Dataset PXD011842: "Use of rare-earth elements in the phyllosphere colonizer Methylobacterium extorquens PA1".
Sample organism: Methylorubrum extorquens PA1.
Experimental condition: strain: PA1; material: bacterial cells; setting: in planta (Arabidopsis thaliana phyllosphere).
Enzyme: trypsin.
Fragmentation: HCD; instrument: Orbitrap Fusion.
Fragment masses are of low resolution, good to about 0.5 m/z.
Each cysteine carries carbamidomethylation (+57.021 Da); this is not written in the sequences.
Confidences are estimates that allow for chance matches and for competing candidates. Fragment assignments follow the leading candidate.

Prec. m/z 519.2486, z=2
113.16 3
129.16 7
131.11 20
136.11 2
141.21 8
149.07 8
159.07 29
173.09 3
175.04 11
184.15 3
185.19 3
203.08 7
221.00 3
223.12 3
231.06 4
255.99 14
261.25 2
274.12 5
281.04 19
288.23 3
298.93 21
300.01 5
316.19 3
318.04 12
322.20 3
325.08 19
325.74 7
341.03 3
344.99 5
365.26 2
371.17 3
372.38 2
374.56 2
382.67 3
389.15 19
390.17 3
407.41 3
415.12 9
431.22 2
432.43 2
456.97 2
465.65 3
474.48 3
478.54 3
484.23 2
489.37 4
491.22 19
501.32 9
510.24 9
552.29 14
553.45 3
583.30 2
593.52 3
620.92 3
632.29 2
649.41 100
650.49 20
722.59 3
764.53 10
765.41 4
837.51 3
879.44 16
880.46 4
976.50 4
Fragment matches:
y1: 175.04
y2: 288.23
y4: 552.29
y5: 649.41
y5++: 325.08
y6: 764.53
y7: 879.44
b2: 159.07
b3: 274.12
b4: 389.15
b2-H2O: 141.21
b3-H2O: 255.99
a2: 131.11
precursor-H2O++: 510.24
Y immonium: 136.11
b4 isotope: 390.17
y4 isotope: 553.45
y5 isotope: 650.49
y6 isotope: 765.41
y7 isotope: 880.46
Ranked matches:
1. ASDDPYTIR | confident, 99%
Precursor mass error: +0.1 ppm | Matched intensity: 59% | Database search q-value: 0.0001 | From protein: Acyl-CoA dehydrogenase (TK0001_1882, A0A2N9AM92) | Position in protein: 297-305 | Organism: Methylorubrum extorquens | Order not fixed by the main ion series: A1-S2, Y6-T7